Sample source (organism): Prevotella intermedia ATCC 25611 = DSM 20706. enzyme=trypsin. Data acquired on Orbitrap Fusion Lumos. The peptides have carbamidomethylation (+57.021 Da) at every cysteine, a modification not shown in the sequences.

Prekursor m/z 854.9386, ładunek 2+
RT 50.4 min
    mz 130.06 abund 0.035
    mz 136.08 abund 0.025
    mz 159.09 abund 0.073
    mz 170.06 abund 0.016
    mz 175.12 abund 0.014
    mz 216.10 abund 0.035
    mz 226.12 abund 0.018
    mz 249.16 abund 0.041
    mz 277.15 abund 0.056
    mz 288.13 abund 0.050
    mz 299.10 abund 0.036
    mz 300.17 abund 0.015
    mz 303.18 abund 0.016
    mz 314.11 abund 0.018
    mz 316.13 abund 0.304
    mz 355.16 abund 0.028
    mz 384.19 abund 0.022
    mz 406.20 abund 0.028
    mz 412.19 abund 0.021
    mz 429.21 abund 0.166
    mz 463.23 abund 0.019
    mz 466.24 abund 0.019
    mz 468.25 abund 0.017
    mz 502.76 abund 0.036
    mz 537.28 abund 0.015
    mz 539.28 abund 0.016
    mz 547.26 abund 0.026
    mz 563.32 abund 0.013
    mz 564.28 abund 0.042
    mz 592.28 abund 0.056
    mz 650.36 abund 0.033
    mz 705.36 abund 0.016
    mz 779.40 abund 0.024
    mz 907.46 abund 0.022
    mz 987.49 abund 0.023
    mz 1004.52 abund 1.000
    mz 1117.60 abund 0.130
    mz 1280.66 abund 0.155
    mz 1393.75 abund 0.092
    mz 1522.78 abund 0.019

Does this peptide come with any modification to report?
None to report.

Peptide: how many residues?
The peptide is 14 residues long.

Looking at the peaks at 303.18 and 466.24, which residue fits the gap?
The residue mass of tyrosine (Y) is 163.06, which matches the gap of 163.06.

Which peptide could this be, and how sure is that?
{"WEIYIPQELAYGAR": "99%"}

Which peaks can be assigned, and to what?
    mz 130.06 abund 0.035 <unknown>
    mz 136.08 abund 0.025 <Imm-Y>
    mz 159.09 abund 0.073 <Imm-W>
    mz 170.06 abund 0.016 <unknown>
    mz 175.12 abund 0.014 <y1>
    mz 216.10 abund 0.035 <unknown>
    mz 226.12 abund 0.018 <internal PQ>
    mz 249.16 abund 0.041 <internal IY-CO>
    mz 277.15 abund 0.056 <internal IY>
    mz 288.13 abund 0.050 <a2>
    mz 299.10 abund 0.036 <unknown>
    mz 300.17 abund 0.015 <unknown>
    mz 303.18 abund 0.016 <y3>
    mz 314.11 abund 0.018 <unknown>
    mz 316.13 abund 0.304 <b2>
    mz 355.16 abund 0.028 <internal PQE>
    mz 384.19 abund 0.022 <unknown>
    mz 406.20 abund 0.028 <internal EIY>
    mz 412.19 abund 0.021 <unknown>
    mz 429.21 abund 0.166 <b3>
    mz 463.23 abund 0.019 <unknown>
    mz 466.24 abund 0.019 <y4>
    mz 468.25 abund 0.017 <internal IPQE>
    mz 502.76 abund 0.036 <y9++>
    mz 537.28 abund 0.015 <y5>
    mz 539.28 abund 0.016 <internal PQELA>
    mz 547.26 abund 0.026 <unknown>
    mz 563.32 abund 0.013 <unknown>
    mz 564.28 abund 0.042 <a4>
    mz 592.28 abund 0.056 <b4>
    mz 650.36 abund 0.033 <y6>
    mz 705.36 abund 0.016 <b5>
    mz 779.40 abund 0.024 <y7>
    mz 907.46 abund 0.022 <y8>
    mz 987.49 abund 0.023 <y9-NH3>
    mz 1004.52 abund 1.000 <y9>
    mz 1117.60 abund 0.130 <y10>
    mz 1280.66 abund 0.155 <y11>
    mz 1393.75 abund 0.092 <y12>
    mz 1522.78 abund 0.019 <y13>